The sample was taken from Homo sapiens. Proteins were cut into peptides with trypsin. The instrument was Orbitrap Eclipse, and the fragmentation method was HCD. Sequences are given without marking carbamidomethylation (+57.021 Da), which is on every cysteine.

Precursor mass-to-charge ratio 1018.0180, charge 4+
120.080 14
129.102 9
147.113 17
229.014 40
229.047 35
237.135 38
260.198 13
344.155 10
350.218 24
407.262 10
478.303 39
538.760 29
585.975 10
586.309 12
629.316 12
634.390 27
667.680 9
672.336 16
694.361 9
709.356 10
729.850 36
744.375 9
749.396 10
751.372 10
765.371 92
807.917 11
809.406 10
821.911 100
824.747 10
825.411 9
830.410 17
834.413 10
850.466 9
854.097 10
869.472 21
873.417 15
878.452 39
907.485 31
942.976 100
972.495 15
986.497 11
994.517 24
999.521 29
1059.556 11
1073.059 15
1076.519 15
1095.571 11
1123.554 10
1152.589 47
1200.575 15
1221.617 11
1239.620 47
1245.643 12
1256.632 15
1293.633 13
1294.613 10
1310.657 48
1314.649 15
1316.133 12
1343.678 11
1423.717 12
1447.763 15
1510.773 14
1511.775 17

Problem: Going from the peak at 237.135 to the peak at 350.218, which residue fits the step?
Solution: The spacing comes out at 113.083. That corresponds to leucine or isoleucine (L/I), residue mass 113.084.

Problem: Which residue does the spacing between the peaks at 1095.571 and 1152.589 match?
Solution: The residue matching the gap of 57.018 is glycine (G), residue mass 57.021.

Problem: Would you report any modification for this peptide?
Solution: No, nothing to report.

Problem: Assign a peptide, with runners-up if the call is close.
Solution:
- VHISDASTHQPVADALIEIFTNQASIASGTSGTDGVAFIK: 0.99

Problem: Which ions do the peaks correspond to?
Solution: 147.113 = y1 +K, 260.198 = y2 +I, 407.262 = y3 +F, 478.303 = y4 +A, 634.390 = y6 +GV, 850.466 = y8 +TD, 907.485 = y9 +G, 994.517 = y10 +S, 1095.571 = y11 +T, 1152.589 = y12 +G, 1239.620 = y13 +S, 1310.657 = y14 +A, 1423.717 = y15 +I, 1510.773 = y16 +S, 237.135 = b2 +VH, 350.218 = b3 +I, 1076.519 = b10, 538.760 = b10 2+, 1343.678 = b13 +PVA, 672.336 = b13 2+, 729.850 = b14 2+ +D, 765.371 = b15 2+ +A, 821.911 = b16 2+ +L, 878.452 = b17 2+ +I, 585.975 = b17 3+, 942.976 = b18 2+ +E, 999.521 = b19 2+ +I, 1073.059 = b20 2+ +F, 1123.554 = b21 2+ +T, 749.396 = b21 3+, 1221.617 = b37 3+, 129.102 = y1-H2O, 1293.633 = y14-NH3, 1314.649 = b25-H2O 2+, 344.155 = int TNQ, 120.080 = imm(F), 586.309 = b17 3+ isotope, 1511.775 = y16 isotope

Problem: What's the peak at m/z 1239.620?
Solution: The m/z 1239.620 peak is y13, meaning the last 13 residues (SGTSGTDGVAFIK), charge 1+.

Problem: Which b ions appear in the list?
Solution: b2, b3, b10, b13, b14, b15, b16, b17, b18, b19, b20, b21 and b37.

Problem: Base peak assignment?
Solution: m/z 942.976 is labelled b18 2+, which refers to the first 18 residues (VHISDASTHQPVADALIE), charge 2+.